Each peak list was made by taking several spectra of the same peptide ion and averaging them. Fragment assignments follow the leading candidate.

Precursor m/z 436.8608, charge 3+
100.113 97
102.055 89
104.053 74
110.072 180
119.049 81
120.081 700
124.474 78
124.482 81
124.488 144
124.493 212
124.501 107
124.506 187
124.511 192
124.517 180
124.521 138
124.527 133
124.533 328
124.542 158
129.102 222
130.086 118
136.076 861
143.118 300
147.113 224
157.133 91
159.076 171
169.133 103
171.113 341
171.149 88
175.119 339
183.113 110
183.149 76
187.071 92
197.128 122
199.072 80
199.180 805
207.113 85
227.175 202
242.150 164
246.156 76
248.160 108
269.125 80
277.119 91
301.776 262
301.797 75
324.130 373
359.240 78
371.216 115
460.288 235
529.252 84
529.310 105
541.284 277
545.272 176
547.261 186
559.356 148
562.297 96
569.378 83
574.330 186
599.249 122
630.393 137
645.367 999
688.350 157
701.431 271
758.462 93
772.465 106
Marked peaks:
mz,ion
147.113,y1
599.249,y4
547.261,b4
129.102,y1-H2O
130.086,y1-NH3
269.125,b2-NH3
529.252,b4-H2O
102.055,a1
120.081,imm F
136.076,imm Y
Candidate: ERFNYYC(+57.02)EK - very likely, 90%
Mods: carbamidomethylation on C7; Elemental formula: C58H81N15O18S; Bonds covered: 3 of 8; Order not shown by the fragments: E1-N4, Y6-E8

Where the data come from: Source species: Escherichia coli. The peptide ions were fragmented by HCD.